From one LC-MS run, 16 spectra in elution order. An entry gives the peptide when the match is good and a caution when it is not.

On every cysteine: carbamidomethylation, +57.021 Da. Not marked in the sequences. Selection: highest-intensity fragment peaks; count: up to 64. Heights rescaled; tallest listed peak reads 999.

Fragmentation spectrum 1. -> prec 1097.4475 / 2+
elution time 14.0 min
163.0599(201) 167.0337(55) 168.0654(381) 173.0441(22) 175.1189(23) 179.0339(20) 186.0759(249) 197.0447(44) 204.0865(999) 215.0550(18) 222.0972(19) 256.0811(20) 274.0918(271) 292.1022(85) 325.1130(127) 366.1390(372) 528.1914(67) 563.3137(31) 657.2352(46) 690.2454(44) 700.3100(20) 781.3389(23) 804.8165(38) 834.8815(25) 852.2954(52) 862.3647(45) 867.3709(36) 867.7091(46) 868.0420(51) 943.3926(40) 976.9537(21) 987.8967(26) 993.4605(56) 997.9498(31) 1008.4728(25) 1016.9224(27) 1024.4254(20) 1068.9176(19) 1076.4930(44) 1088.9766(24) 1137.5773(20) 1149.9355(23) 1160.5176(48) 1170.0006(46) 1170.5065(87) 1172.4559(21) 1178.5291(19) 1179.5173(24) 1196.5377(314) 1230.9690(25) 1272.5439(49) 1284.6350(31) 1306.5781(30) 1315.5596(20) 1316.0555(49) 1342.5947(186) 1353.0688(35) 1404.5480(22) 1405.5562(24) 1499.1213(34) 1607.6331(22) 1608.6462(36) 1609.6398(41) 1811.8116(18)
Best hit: NNSDISSTR with an N-glycan of about 1200 Da, composition not settled (confidence 0.90)
Peaks accounted for: {"175.12": "y_1", "563.31": "y_5", "168.07": "ox HexNAc-2H2O", "186.08": "ox HexNAc-H2O", "204.09": "ox HexNAc", "366.14": "ox HexHexNAc", "528.19": "ox Hex2HexNAc", "700.31": "Y2^2+", "781.34": "Y3^2+", "862.36": "Y4^2+", "943.39": "Y5^2+", "993.46": "Y0", "1196.54": "Y1", "1342.59": "Y1+Fuc"}

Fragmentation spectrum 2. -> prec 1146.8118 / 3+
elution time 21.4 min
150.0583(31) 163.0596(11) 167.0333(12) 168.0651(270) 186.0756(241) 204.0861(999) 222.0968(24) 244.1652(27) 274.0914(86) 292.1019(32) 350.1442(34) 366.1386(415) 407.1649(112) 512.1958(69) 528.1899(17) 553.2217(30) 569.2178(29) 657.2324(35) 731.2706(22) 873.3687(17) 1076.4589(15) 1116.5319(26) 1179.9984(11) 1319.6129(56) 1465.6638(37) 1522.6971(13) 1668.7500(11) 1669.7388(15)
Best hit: no reliable match

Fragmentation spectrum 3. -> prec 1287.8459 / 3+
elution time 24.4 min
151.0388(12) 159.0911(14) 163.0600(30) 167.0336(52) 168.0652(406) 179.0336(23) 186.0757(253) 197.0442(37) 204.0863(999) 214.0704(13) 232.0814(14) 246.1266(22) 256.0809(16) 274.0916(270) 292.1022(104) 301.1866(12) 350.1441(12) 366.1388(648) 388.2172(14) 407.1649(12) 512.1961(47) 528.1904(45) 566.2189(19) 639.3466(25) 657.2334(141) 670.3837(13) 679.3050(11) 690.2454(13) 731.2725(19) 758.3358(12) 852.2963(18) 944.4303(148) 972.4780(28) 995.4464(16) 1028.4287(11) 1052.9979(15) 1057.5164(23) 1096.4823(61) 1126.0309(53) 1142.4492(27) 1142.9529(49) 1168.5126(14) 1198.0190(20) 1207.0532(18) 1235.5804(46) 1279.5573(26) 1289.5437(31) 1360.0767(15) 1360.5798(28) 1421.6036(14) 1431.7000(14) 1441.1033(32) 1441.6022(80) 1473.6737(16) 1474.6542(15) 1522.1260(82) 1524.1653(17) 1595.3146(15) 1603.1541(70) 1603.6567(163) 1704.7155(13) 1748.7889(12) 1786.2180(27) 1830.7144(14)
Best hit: WNNTGCQALPSQDEGPSK plus an N-glycan near 1873 Da; its composition is open (confidence 0.90)
Peaks accounted for: {"388.22": "y_4", "944.43": "y_9", "1057.52": "y_10", "1473.67": "y_14", "1028.43": "b_9-NH3", "168.07": "ox HexNAc-2H2O", "186.08": "ox HexNAc-H2O", "204.09": "ox HexNAc", "274.09": "ox NeuAc-H2O", "292.10": "ox NeuAc", "366.14": "ox HexHexNAc", "528.19": "ox Hex2HexNAc", "657.23": "ox HexHexNAcNeuAc", "1096.48": "Y1^2+", "1198.02": "Y2^2+", "1360.08": "Y4^2+", "1441.10": "Y5^2+", "159.09": "immonium W", "1360.58": "Y4^2+ M+1", "1441.60": "Y5^2+ M+1"}

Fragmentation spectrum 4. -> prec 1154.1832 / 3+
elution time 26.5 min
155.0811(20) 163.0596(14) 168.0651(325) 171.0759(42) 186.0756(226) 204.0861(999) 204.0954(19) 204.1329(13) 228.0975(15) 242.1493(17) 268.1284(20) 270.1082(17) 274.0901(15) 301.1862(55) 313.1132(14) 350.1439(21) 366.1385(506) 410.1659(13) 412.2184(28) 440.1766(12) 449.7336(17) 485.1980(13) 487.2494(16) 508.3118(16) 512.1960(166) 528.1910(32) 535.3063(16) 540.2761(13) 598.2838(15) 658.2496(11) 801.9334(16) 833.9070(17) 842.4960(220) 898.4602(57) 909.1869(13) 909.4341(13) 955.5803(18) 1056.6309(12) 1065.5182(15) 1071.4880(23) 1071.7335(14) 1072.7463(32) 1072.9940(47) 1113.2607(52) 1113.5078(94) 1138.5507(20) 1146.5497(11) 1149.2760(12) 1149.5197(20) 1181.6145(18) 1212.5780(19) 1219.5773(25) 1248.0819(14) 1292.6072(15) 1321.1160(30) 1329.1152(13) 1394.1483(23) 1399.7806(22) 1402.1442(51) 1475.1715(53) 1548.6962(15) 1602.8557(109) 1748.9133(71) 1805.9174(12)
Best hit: ASNATLPPITVTSK with an N-glycan of about 2061 Da, composition not settled (confidence 0.90)
Peaks accounted for: {"535.31": "y_5", "842.50": "y_8", "955.58": "y_9", "1056.63": "y_10", "540.28": "b_6-H2O", "168.07": "ox HexNAc-2H2O", "186.08": "ox HexNAc-H2O", "204.09": "ox HexNAc", "366.14": "ox HexHexNAc", "512.20": "ox HexHexNAcFuc", "528.19": "ox Hex2HexNAc", "801.93": "Y1^2+", "1065.52": "Y4^2+", "1146.55": "Y5^2+", "1399.78": "Y0", "1602.86": "Y1", "1748.91": "Y1+Fuc", "1805.92": "Y2", "508.31": "int PPITV"}

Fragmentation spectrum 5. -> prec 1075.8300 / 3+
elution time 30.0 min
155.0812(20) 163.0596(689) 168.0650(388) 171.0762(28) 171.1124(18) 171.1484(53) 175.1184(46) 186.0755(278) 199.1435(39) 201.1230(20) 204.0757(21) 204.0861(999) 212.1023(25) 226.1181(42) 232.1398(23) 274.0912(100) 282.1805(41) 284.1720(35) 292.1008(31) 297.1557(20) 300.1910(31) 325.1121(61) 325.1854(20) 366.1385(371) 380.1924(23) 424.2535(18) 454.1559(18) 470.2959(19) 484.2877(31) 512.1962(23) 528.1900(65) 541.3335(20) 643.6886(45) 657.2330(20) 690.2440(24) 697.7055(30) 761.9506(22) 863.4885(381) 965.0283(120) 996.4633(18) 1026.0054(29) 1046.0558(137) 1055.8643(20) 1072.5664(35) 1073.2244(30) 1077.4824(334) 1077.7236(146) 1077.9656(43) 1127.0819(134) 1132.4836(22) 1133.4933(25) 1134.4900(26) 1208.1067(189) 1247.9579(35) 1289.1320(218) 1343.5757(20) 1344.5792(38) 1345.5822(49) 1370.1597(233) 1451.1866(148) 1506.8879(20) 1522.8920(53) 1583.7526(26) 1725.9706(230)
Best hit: VVTVAALGTNISIHK carrying about 1703 Da of N-glycan of unsettled composition (confidence 0.90)
Peaks accounted for: {"284.17": "y_2", "484.29": "y_4", "199.14": "b_2", "300.19": "b_3", "470.30": "b_5", "541.33": "b_6", "282.18": "b_3-H2O", "171.15": "a_2", "168.07": "ox HexNAc-2H2O", "186.08": "ox HexNAc-H2O", "204.09": "ox HexNAc", "366.14": "ox HexHexNAc", "528.19": "ox Hex2HexNAc", "643.69": "Y2^3+", "697.71": "Y3^3+", "761.95": "Y0^2+", "863.49": "Y1^2+", "965.03": "Y2^2+", "1046.06": "Y3^2+", "1127.08": "Y4^2+", "1208.11": "Y5^2+", "1522.89": "Y0", "1725.97": "Y1", "171.11": "int VA", "201.12": "int VT"}

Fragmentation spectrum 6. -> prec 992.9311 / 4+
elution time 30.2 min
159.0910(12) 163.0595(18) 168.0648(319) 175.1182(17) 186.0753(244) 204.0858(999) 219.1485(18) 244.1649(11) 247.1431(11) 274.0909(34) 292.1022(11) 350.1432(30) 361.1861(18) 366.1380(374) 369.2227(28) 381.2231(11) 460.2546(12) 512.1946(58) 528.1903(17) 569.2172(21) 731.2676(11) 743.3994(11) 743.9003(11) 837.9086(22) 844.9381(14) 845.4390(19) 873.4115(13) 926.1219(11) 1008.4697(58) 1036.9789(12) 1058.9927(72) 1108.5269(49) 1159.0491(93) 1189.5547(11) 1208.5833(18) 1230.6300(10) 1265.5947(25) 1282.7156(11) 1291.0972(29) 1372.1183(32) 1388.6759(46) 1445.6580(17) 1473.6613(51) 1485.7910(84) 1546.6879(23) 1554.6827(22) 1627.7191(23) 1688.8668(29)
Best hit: AEFNITLIHPK plus an N-glycan near 2686 Da; its composition is open (confidence 0.90)
Peaks accounted for: {"244.16": "y_2", "381.22": "y_3", "168.06": "ox HexNAc-2H2O", "186.08": "ox HexNAc-H2O", "204.09": "ox HexNAc", "366.14": "ox HexHexNAc", "512.19": "ox HexHexNAcFuc", "528.19": "ox Hex2HexNAc", "743.40": "Y1^2+", "844.94": "Y2^2+", "1282.72": "Y0", "1485.79": "Y1", "1688.87": "Y2", "743.90": "Y1^2+ M+1", "845.44": "Y2^2+ M+1"}

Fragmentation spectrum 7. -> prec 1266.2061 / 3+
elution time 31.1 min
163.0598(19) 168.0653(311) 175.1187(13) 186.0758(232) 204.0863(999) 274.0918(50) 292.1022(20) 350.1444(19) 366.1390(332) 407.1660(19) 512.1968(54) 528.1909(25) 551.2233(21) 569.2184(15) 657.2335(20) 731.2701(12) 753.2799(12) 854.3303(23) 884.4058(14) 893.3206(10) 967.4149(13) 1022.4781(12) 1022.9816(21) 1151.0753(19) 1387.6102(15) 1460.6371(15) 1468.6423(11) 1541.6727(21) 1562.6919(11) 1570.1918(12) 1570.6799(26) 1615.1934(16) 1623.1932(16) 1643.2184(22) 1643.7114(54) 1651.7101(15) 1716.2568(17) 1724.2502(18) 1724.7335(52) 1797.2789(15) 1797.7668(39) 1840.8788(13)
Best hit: YLPVNSSLLTSDCSER, glycosylated (about 1956 Da of glycan, composition uncertain) (confidence 0.90)
Peaks accounted for: {"175.12": "y_1", "551.22": "y_4", "753.28": "y_6", "854.33": "y_7", "967.41": "y_8", "168.07": "ox HexNAc-2H2O", "186.08": "ox HexNAc-H2O", "204.09": "ox HexNAc", "366.14": "ox HexHexNAc", "512.20": "ox HexHexNAcFuc", "528.19": "ox Hex2HexNAc", "1022.48": "Y1^2+", "1840.88": "Y0", "1022.98": "Y1^2+ M+1"}

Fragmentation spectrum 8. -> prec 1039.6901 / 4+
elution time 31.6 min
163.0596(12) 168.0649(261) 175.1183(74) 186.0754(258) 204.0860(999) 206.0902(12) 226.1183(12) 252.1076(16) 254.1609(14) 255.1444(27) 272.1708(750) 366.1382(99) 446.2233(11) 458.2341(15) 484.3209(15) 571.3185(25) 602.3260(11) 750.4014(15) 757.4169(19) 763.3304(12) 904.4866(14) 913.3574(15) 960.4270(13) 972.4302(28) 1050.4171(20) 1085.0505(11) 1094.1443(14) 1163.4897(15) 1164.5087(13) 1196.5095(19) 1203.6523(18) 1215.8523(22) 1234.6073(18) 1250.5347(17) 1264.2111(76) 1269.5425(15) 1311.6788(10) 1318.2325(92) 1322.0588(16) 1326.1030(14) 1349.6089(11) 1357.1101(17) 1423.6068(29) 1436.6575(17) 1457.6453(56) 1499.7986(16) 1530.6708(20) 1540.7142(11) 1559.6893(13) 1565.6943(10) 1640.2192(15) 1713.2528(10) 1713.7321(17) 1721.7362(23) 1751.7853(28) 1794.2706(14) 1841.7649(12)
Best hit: HNN[Glycan:HexNAc4Hex3Fuc1]DTQHIWESDSNEFSVIADPR (confidence 0.90)
Error: -0.8 ppm
Bonds covered: 11 of 22
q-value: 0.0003
Residues whose order the peaks leave open: H1-N2, N3-I8, S11-D12, S13-E15, S17-V18, A20-D21
Peaks accounted for: {"175.12": "y_1", "272.17": "y_2", "458.23": "y_4", "571.32": "y_5", "757.42": "y_7", "904.49": "y_8", "1234.61": "y_11", "1436.66": "y_13", "1565.69": "y_14", "1751.79": "y_15", "252.11": "b_2", "960.43": "b_8", "254.16": "y_2-H2O", "255.14": "y_2-NH3", "168.06": "ox HexNAc-2H2O", "186.08": "ox HexNAc-H2O", "204.09": "ox HexNAc", "366.14": "ox HexHexNAc", "1457.65": "Y1^2+", "1530.67": "Y1+Fuc^2+", "1640.22": "Y3^2+"}

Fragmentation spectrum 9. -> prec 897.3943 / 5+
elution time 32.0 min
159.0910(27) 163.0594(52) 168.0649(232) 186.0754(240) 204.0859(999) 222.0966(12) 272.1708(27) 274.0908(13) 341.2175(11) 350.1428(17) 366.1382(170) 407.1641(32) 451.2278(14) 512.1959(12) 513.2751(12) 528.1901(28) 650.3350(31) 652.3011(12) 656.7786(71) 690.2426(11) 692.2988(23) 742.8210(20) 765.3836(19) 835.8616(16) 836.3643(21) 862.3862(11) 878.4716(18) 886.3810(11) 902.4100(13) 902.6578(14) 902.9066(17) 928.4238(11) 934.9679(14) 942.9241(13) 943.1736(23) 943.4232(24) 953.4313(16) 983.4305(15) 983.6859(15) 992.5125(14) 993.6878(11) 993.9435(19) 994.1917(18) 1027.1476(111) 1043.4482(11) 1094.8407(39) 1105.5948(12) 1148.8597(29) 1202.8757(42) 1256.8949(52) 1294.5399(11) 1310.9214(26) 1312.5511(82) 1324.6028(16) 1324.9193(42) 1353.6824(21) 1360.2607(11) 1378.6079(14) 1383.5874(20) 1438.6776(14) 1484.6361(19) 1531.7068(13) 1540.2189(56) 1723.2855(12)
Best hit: AEIHGGSLIN[Glycan:HexNAc4Hex4Fuc1]LTWTAPGDDYDHGTAHK (confidence 0.90)
Error: -0.9 ppm
Bonds covered: 14 of 26
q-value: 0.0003
Residues whose order the peaks leave open: A1-H4, G5-S7, P16-D18, Y20-D21, G23-K27
Peaks accounted for: {"513.28": "y_5", "650.34": "y_6", "928.42": "y_8", "1043.45": "y_9", "1312.55": "y_12", "656.78": "y_12^2+", "1383.59": "y_13", "692.30": "y_13^2+", "1484.64": "y_14", "742.82": "y_14^2+", "835.86": "y_15^2+", "886.38": "y_16^2+", "942.92": "y_17^2+", "451.23": "b_4", "652.30": "b_7", "765.38": "b_8", "878.47": "b_9", "992.51": "b_10", "1105.59": "b_11", "1294.54": "y_12-H2O", "168.06": "ox HexNAc-2H2O", "186.08": "ox HexNAc-H2O", "204.09": "ox HexNAc", "366.14": "ox HexHexNAc", "512.20": "ox HexHexNAcFuc", "528.19": "ox Hex2HexNAc", "902.41": "Y4^4+", "1027.15": "Y1^3+", "1094.84": "Y2^3+", "1148.86": "Y3^3+", "1202.88": "Y4^3+", "1256.89": "Y5^3+", "1438.68": "Y0^2+", "1540.22": "Y1^2+", "341.22": "int LIN", "159.09": "immonium W", "836.36": "y_15^2+ M+1", "902.66": "Y4^4+ M+1", "902.91": "Y4^4+ M+2", "943.42": "y_17^2+ M+1"}

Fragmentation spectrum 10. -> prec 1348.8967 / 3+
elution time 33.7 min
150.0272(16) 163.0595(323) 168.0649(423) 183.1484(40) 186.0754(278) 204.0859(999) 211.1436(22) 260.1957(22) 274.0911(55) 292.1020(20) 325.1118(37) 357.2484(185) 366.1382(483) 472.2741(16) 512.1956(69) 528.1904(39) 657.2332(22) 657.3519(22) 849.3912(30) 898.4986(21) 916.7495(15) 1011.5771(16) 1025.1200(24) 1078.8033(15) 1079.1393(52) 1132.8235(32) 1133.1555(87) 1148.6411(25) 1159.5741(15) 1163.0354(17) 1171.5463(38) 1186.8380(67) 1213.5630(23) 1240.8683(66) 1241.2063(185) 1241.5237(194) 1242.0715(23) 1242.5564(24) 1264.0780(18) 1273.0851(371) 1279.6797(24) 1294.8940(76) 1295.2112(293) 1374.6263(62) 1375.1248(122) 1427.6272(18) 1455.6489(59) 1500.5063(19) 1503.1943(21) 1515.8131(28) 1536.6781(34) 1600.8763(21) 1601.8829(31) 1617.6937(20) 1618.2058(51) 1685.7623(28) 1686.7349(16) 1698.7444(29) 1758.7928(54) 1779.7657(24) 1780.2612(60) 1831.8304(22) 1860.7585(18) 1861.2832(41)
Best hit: YGNM[Oxidation]TEDHVMHLLQNADPLK with an N-glycan of about 1703 Da, composition not settled (confidence 0.90)
Peaks accounted for: {"260.20": "y_2", "357.25": "y_3", "472.27": "y_4", "657.35": "y_6", "898.50": "y_8", "1011.58": "y_9", "1148.64": "y_10", "1279.68": "y_11", "1515.81": "y_13", "168.06": "ox HexNAc-2H2O", "186.08": "ox HexNAc-H2O", "204.09": "ox HexNAc", "366.14": "ox HexHexNAc", "528.19": "ox Hex2HexNAc", "916.75": "Y2^3+", "1078.80": "Y5^3+", "1171.55": "Y0^2+", "1273.09": "Y1^2+", "1374.63": "Y2^2+", "1455.65": "Y3^2+", "1536.68": "Y4^2+", "1617.69": "Y5^2+", "183.15": "int PL-CO", "211.14": "int PL", "1079.14": "Y5^3+ M+1", "1375.12": "Y2^2+ M+1", "1618.21": "Y5^2+ M+1"}

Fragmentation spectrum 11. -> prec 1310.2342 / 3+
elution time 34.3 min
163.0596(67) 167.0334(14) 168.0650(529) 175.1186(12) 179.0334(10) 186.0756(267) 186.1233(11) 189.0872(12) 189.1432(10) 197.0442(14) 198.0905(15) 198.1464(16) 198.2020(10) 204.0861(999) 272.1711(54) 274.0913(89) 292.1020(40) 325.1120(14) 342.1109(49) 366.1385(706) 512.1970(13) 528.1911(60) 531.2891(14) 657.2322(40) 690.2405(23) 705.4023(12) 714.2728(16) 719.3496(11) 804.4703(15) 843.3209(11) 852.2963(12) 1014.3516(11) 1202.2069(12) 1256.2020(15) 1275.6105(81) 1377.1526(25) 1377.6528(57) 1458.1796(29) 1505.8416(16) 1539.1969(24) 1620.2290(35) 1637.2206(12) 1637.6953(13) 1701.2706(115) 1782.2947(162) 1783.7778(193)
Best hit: LAGKPTHVNVSVVMAEVDGTCY, glycosylated (about 1582 Da of glycan, composition uncertain) (confidence 0.90)
Peaks accounted for: {"342.11": "y_2", "714.27": "y_6", "843.32": "y_7", "705.40": "b_7", "804.47": "b_8", "168.07": "ox HexNAc-2H2O", "186.08": "ox HexNAc-H2O", "204.09": "ox HexNAc", "366.14": "ox HexHexNAc", "528.19": "ox Hex2HexNAc", "1275.61": "Y1^2+", "1377.15": "Y2^2+", "1458.18": "Y3^2+", "1539.20": "Y4^2+", "1620.23": "Y5^2+", "186.12": "int GK", "1377.65": "Y2^2+ M+1"}

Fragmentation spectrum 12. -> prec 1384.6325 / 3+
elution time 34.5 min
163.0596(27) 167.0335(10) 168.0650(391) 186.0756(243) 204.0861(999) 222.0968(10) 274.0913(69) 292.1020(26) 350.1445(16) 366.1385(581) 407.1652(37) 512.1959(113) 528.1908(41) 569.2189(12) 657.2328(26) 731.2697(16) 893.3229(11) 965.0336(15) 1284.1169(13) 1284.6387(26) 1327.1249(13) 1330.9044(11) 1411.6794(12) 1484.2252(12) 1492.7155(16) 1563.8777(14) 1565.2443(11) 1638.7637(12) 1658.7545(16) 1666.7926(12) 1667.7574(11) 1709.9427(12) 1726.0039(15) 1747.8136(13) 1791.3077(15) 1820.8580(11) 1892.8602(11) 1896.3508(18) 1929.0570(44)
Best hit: unidentified

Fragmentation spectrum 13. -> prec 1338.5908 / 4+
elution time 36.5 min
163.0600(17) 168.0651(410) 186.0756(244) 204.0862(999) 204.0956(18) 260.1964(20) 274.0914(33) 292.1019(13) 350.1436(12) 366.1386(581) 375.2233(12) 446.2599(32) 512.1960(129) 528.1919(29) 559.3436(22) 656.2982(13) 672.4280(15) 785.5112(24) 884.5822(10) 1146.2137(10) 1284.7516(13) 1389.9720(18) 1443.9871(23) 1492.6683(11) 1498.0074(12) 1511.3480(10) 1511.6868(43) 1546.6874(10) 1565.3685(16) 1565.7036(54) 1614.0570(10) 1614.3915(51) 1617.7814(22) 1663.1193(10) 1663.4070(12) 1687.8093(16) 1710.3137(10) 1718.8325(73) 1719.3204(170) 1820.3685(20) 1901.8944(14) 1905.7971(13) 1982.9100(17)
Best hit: VAENNQPM[Oxidation]NAHSNFTYDASNQVLLIADLK, glycosylated (about 2118 Da of glycan, composition uncertain) (confidence 0.90)
Peaks accounted for: {"260.20": "y_2", "375.22": "y_3", "446.26": "y_4", "559.34": "y_5", "672.43": "y_6", "785.51": "y_7", "884.58": "y_8", "1284.75": "y_12", "656.30": "b_6", "168.07": "ox HexNAc-2H2O", "186.08": "ox HexNAc-H2O", "204.09": "ox HexNAc", "366.14": "ox HexHexNAc", "512.20": "ox HexHexNAcFuc", "528.19": "ox Hex2HexNAc", "1146.21": "Y1^3+", "1820.37": "Y2^2+"}

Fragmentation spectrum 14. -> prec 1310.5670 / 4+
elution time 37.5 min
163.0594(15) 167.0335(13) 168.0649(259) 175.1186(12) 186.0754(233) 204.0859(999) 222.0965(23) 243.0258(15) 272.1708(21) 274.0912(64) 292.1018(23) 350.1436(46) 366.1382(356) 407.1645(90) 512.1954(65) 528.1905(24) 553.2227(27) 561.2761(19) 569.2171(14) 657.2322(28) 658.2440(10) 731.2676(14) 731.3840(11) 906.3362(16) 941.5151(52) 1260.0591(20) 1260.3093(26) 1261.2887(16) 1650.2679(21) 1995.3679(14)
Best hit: not identified

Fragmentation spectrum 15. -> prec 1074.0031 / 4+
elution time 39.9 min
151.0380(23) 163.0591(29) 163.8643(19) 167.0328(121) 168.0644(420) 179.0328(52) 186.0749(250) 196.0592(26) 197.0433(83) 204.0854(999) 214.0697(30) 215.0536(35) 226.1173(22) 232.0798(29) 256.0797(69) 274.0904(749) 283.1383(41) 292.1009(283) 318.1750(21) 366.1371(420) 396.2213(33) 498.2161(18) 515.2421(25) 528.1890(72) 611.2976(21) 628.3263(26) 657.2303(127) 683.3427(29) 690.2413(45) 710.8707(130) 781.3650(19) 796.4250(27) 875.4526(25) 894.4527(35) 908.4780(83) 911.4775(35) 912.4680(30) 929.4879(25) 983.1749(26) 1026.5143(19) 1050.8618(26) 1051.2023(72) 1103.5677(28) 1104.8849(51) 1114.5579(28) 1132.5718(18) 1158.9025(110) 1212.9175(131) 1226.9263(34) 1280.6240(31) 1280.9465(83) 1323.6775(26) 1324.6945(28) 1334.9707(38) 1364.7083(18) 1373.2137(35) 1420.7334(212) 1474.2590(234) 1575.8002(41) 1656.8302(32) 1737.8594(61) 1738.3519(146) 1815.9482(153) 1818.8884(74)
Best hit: IADTN[Glycan:HexNAc3Hex4NeuAc1]ITSIPQGLPPSLTELHLDGNK (confidence 0.90)
Error: -0.2 ppm
Bonds covered: 9 of 25
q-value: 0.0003
Residues whose order the peaks leave open: I1-N5, T7-I9, P10-L13, P15-L17, T18-E19, H21-D23, G24-K26
Peaks accounted for: {"318.18": "y_3", "683.34": "y_6", "796.43": "y_7", "1026.51": "y_9", "1323.68": "y_12", "1420.73": "y_13", "710.87": "y_13^2+", "1815.95": "y_17", "908.48": "y_17^2+", "515.24": "b_5", "628.33": "b_6", "929.49": "b_9", "1324.69": "b_13", "498.22": "b_5-NH3", "611.30": "b_6-NH3", "911.48": "b_9-H2O", "912.47": "b_9-NH3", "168.06": "ox HexNAc-2H2O", "186.07": "ox HexNAc-H2O", "204.09": "ox HexNAc", "274.09": "ox NeuAc-H2O", "292.10": "ox NeuAc", "366.14": "ox HexHexNAc", "528.19": "ox Hex2HexNAc", "657.23": "ox HexHexNAcNeuAc", "983.17": "Y1^3+", "1050.86": "Y2^3+", "1104.88": "Y3^3+", "1158.90": "Y4^3+", "1212.92": "Y5^3+", "1474.26": "Y1^2+", "1575.80": "Y2^2+", "1656.83": "Y3^2+", "1737.86": "Y4^2+", "1818.89": "Y5^2+", "226.12": "int PQ", "283.14": "int PQG", "396.22": "int IPQG", "1051.20": "Y2^3+ M+1", "1738.35": "Y4^2+ M+1"}

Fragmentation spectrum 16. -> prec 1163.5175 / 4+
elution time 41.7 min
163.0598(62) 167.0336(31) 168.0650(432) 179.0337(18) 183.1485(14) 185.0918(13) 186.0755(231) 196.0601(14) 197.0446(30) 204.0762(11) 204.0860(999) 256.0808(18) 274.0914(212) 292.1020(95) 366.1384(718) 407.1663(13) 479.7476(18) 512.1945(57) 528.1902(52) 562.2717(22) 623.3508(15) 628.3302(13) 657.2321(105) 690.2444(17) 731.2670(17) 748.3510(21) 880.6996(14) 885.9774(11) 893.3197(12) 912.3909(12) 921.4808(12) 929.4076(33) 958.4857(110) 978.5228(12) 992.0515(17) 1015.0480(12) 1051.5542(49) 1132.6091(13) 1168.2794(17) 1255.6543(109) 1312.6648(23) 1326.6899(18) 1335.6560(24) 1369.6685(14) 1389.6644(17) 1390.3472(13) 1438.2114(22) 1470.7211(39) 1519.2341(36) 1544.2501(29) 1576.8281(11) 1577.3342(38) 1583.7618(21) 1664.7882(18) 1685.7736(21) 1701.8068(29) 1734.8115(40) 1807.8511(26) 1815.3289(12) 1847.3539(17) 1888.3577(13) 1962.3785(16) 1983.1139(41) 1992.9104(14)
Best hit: NPNNDQVFPNGTLAPSIPIWGGSWR carrying about 1914 Da of N-glycan of unsettled composition (confidence 0.90)
Peaks accounted for: {"562.27": "y_5", "748.35": "y_6", "958.49": "y_8", "479.75": "y_8^2+", "1255.65": "y_11", "628.33": "y_11^2+", "1326.69": "y_12", "929.41": "b_8", "168.07": "ox HexNAc-2H2O", "186.08": "ox HexNAc-H2O", "204.09": "ox HexNAc", "274.09": "ox NeuAc-H2O", "292.10": "ox NeuAc", "366.14": "ox HexHexNAc", "528.19": "ox Hex2HexNAc", "657.23": "ox HexHexNAcNeuAc", "1470.72": "Y1^2+", "1815.33": "Y5^2+", "185.09": "int PS"}

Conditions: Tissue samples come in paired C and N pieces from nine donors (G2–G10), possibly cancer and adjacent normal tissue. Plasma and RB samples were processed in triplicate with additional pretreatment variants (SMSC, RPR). The protease used was trypsin. Fragmented by HCD.